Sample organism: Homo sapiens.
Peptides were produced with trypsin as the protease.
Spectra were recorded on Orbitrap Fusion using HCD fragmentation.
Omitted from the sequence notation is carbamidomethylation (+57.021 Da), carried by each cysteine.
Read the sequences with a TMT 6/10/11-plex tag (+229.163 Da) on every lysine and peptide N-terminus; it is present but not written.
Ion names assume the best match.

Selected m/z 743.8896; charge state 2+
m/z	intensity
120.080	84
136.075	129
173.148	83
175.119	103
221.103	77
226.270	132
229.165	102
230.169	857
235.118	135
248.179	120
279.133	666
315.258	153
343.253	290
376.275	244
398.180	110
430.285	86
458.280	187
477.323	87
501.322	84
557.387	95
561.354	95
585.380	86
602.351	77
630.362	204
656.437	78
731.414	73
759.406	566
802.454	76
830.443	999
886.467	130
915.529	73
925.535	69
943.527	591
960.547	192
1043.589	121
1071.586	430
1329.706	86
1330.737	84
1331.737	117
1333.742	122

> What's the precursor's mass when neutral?
It comes to 1485.765 Da, via (m/z − 1.00728) × 2.

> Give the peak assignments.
{"y2": 279.133, "b1": 343.253, "b2": 430.285, "b3": 501.322, "b4": 630.362, "b5": 759.406, "b6": 830.443, "b7": 943.527, "b8": 1071.586, "y3-H2O": 398.180, "a1": 315.258, "a5": 731.414, "a6": 802.454, "a7": 915.529, "a8": 1043.589, "internal-HP": 235.118, "immonium Y": 136.075, "tag ion": 230.169}

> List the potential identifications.
* ISAEEALQHPY - 99%

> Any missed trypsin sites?
There are none.

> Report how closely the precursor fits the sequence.
-1.3 ppm, based on a calculated m/z of 743.8906.

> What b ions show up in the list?
b1, b2, b3, b4, b5, b6, b7 and b8.